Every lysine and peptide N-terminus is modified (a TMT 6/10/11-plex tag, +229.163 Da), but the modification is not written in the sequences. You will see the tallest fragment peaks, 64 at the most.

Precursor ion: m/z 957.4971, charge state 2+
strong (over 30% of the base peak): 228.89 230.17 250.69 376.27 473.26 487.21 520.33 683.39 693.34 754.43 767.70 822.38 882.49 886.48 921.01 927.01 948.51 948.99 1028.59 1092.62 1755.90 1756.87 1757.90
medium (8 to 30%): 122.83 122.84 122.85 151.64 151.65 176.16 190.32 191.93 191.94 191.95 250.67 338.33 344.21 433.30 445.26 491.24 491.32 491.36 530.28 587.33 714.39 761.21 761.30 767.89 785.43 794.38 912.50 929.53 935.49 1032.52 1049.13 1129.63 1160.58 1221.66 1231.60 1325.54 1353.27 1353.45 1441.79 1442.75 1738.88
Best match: NEGYEPIQAYSGK
Certainty: 0.90
Competing matches: n/a
Mods: only the fixed ones | Error: -7.3 ppm | Backbone bonds with an ion: 11 of 12 | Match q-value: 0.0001 | Precursor neutral mass: 1912.980 Da
Assigned peaks: 230.17 intact tag, 344.21 b1, 376.27 y1, 433.30 y2, 445.26 a2, 473.26 b2, 520.33 y3, 530.28 b3, 683.39 y4, 693.34 b4, 754.43 y5, 794.38 a5, 822.38 b5, 882.49 y6, 948.99 parent-NH3++, 1032.52 b7, 1092.62 y8, 1160.58 b8, 1221.66 y9, 1231.60 b9

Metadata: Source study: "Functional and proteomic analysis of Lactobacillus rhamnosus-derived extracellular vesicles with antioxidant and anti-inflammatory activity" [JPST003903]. Sample source (organism): Lacticaseibacillus rhamnosus. Sample details: strain: BS-Pro-8 (KCTC 15876BP); material: bacterial vesicles (extracellular vesicles and cell-derived vesicles, pooled); method: TMT 6-plex, nano-LC C18, Orbitrap Exploris 480; tmt channels: extracellular vesicles and cell-derived vesicles. Proteins were digested with trypsin. Fragmentation by HCD.